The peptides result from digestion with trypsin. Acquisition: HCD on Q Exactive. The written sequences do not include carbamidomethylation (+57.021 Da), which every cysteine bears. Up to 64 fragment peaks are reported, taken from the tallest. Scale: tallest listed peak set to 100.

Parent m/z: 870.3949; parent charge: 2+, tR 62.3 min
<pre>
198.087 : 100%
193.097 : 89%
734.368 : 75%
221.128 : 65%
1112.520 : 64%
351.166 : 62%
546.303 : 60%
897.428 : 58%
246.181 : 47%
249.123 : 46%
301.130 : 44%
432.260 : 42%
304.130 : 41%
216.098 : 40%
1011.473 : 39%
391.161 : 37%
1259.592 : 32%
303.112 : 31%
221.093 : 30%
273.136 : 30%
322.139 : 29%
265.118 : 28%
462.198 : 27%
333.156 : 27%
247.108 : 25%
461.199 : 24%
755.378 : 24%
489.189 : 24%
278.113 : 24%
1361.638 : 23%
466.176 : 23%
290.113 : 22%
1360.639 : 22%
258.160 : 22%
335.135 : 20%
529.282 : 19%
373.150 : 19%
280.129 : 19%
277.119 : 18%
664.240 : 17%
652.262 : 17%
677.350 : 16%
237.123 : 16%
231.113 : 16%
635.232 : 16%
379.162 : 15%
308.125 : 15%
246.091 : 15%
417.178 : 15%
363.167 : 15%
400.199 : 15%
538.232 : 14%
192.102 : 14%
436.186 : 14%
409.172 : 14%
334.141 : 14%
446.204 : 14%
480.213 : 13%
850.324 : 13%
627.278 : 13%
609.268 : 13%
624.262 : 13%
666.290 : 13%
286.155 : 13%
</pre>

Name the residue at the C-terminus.
Lysine, written K.

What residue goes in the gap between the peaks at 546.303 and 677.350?
A residue mass of 131.040, that of methionine (M), matches the observed gap of 131.047.

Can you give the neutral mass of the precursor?
In daltons, 1738.775, from (m/z − 1.00728) × 2.

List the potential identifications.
{"ASGYTFTDYGMNWVK": 0.99}

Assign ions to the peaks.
{"y2": 246.181, "y3": 432.260, "y4": 546.303, "y5": 677.350, "y6": 734.368, "y7": 897.428, "b3": 216.098, "b4": 379.162, "b5": 480.213, "b6": 627.278, "y4-NH3": 529.282, "b3-H2O": 198.087, "b5-H2O": 462.198, "b6-H2O": 609.268, "a4": 351.166, "int SGY-H2O": 290.113, "int GMN": 303.112, "int GYT-H2O": 304.130, "int SGY": 308.125, "int GYT": 322.139, "int NWV": 400.199, "int SGYT": 409.172, "int YGMN": 466.176, "int GMNW": 489.189}

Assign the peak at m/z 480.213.
The ion observed at m/z 480.213 is b5. It represents the first 5 residues (ASGYT), charge 1+.

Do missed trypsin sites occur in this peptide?
No missed sites.

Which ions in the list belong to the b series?
b3, b4, b5 and b6.

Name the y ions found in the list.
y2, y3, y4, y5, y6 and y7.